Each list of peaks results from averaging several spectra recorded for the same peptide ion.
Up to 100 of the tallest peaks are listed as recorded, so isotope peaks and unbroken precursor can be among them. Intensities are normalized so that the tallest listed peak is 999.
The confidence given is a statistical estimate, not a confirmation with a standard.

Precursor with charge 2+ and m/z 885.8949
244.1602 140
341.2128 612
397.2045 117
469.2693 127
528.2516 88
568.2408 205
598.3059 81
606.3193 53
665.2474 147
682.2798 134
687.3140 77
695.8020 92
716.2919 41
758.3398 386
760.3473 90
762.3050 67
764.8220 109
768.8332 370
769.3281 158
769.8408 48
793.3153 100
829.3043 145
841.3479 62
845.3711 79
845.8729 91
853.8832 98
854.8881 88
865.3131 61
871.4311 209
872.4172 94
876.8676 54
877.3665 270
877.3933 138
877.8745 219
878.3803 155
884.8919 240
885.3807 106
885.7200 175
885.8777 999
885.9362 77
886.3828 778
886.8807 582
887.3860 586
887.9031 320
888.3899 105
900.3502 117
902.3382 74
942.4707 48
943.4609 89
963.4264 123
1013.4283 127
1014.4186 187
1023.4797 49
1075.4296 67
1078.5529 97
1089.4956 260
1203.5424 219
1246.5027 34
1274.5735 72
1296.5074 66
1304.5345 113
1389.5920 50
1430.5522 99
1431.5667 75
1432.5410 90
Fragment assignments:
ion	m/z
y2+ +PK	244.1602
y3+ +P	341.2128
y4+ +Q	469.2693
y5+ +E	598.3059
y6+ +C(+57.02)	758.3398
y7+ +L	871.4311
y8+ +A	942.4707
y9+ +M(+15.99)	1089.4956
y10+ +N	1203.5424
y11+ +A	1274.5735
y12+ +D	1389.5920
y13++ +F	768.8332
b5+	568.2408
b6+ +N	682.2798
b7+ +M(+15.99)	829.3043
b8+ +A	900.3502
b9+ +L	1013.4283
b12+ +C(+57.02)EQ	1430.5522
b6-NH3+	665.2474
p-CH4SO++	853.8832
p-H2O++	876.8676
p-NH3++	877.3933
p++	885.8777
y13++ iso1	769.3281
y13++ iso2	769.8408
p++ iso1	886.3828
p++ iso2	886.8807
p++ iso3	887.3860
b12+ iso1	1431.5667
Likeliest peptide: SFFDANM(+15.99)ALC(+57.02)EQPPK - 0.99
Modifications: oxidation on M7 and carbamidomethylation on C10 | Formula: C77H115N19O25S2 | Explained intensity: 64% | Cleavages seen: 12 of 14 | Protein match: Glucose-1-phosphate adenylyltransferase large subunit 2, chloroplastic/amyloplastic (AGP2, P55234) | Organism: Zea mays

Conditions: The sample analysed here came from Zea mays. Fragmentation: CID.